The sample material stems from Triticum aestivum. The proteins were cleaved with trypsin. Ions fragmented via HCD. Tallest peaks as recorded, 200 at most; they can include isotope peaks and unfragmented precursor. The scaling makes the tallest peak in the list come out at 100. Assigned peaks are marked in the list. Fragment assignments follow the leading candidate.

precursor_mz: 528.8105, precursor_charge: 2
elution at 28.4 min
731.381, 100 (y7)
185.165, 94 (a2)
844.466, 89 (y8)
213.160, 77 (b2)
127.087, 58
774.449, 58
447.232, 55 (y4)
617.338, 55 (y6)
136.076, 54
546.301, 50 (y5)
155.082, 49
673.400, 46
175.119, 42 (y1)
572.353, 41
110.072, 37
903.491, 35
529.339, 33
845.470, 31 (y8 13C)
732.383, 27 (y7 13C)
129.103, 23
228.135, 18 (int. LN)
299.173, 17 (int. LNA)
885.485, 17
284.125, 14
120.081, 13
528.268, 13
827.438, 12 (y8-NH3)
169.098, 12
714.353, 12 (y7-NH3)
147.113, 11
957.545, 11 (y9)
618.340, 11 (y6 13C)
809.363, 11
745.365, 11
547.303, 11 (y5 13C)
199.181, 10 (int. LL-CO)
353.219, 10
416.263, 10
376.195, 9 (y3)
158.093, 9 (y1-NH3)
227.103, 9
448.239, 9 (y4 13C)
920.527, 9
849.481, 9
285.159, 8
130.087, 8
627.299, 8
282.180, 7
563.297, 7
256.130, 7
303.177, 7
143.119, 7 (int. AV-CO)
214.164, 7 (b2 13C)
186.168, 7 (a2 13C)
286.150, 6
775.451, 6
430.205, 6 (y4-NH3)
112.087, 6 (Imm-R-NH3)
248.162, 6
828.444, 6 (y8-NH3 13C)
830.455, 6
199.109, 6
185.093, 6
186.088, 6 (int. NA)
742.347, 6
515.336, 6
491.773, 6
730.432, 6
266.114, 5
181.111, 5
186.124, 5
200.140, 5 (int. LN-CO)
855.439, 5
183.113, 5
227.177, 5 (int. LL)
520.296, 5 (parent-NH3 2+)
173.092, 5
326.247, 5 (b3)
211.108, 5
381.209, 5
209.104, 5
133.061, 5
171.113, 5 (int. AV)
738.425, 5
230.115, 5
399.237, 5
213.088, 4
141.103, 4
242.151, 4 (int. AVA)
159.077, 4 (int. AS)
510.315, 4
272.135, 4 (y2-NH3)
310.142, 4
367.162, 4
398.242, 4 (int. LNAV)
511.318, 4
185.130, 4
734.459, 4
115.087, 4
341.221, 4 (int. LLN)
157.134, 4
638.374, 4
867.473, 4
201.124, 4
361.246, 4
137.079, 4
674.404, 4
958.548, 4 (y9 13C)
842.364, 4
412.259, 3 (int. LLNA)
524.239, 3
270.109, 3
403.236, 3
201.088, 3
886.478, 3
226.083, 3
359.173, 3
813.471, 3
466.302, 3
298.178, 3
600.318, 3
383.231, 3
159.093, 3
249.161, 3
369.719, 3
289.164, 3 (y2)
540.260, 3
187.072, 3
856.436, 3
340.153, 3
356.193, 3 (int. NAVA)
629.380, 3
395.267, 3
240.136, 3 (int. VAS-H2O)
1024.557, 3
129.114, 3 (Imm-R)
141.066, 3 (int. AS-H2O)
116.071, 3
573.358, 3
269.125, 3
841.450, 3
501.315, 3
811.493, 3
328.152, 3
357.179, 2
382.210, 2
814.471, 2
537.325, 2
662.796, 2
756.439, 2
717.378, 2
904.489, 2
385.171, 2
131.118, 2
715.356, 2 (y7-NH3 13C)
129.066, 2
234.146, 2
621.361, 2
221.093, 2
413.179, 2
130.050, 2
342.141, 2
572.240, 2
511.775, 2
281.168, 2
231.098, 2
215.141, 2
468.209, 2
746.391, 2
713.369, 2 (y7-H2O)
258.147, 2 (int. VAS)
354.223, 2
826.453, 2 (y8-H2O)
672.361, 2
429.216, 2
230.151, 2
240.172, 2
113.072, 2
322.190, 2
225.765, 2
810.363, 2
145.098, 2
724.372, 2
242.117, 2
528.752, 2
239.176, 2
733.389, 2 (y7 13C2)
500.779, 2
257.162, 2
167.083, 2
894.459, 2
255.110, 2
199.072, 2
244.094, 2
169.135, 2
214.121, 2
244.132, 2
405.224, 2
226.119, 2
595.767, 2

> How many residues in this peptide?
It contains 10 residues.

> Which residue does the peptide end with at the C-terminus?
That is arginine (R).

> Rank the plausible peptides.
VLLNAVASNR 0.99

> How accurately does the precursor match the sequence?
With a calculated m/z of 528.8116, the error comes to -2.2 ppm.